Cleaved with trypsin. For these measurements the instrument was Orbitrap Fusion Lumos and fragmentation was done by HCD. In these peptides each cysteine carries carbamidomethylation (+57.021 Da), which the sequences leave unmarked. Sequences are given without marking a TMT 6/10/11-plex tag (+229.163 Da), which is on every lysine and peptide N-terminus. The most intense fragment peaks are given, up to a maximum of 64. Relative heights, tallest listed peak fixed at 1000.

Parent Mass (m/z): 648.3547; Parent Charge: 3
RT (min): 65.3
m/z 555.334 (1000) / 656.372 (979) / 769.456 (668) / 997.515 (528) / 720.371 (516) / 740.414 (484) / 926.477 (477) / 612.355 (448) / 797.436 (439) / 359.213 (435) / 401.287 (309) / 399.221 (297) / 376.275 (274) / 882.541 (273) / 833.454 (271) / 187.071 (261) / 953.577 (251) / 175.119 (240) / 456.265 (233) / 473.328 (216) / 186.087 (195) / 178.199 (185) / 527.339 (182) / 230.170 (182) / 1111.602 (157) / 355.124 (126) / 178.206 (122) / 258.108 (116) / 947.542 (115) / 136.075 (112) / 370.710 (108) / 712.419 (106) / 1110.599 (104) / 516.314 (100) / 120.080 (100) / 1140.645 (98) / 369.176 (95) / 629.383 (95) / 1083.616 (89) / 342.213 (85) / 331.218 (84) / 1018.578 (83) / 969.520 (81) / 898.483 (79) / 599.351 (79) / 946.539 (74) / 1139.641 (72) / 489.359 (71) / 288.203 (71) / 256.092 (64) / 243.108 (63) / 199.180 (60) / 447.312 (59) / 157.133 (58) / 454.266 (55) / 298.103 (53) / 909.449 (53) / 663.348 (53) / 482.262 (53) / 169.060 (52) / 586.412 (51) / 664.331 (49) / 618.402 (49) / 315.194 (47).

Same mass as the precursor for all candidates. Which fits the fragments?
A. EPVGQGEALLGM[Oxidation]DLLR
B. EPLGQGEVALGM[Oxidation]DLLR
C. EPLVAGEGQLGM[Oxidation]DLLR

(A)
For the b and y ions, the match counts are 17 for A, 10 for B and 10 for C.

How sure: very high, 99%
Peak identities:
y1 175.119
y2 288.203
y3 401.287
y4 516.314
y5 663.348
y6 720.371
y7 833.454
y8 946.539
b1 359.213
b2 456.265
b3 555.334
b4 612.355
b5 740.414
b6 797.436
b7 926.477
b8 997.515
b9 1110.599
y5-CH4SO 599.351
y6-CH4SO 656.372
y7-CH4SO 769.456
y8-CH4SO 882.541
y9-CH4SO 953.577
y11-CH4SO 1139.641
b7-NH3 909.449
a1 331.218
a3 527.339
a5 712.419
a7 898.483
a8 969.520
GE-H2O internal 169.060
GQ internal 186.087
GE internal 187.071
GQG internal 243.108
GEA internal 258.108
intact tag 230.170
y11-CH4SO isotope 1140.645